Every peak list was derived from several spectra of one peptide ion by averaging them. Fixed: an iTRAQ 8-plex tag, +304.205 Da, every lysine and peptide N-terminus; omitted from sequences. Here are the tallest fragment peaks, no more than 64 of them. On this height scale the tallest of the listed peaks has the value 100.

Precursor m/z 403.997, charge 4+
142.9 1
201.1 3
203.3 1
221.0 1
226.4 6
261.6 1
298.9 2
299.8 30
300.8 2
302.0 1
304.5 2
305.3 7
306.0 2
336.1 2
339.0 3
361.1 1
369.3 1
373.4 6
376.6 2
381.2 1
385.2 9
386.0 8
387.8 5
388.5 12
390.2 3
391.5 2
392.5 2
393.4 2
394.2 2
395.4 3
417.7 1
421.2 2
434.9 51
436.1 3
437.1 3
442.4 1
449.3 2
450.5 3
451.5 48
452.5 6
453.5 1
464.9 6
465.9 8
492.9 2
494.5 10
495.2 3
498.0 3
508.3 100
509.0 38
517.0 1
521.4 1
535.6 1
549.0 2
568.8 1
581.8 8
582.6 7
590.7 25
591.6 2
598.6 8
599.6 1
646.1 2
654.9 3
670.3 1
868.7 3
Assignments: 451.5 [y1 +K]; 226.4 [y1++]; 598.6 [y2 +F]; 299.8 [y2++]; 373.4 [y3++ +F]; 385.2 [b4++]; 868.7 [b5 +V]; 434.9 [b5++]; 508.3 [b6++ +F]; 581.8 [b7++ +F]; 452.5 [y1 isotope]; 599.6 [y2 isotope]
Top candidate: HLDVVFFK
Assignment confidence: 0.99
Modified residues: only the fixed ones
Elemental formula: C64[13C]14H121N17[15N]2O17
Protein match: Thioredoxin H3 (TRX3, Q42403)
Species: Arabidopsis thaliana

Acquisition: Origin (species): Arabidopsis thaliana. Dissociation method: CID. Fragment tolerance: 0.5 m/z.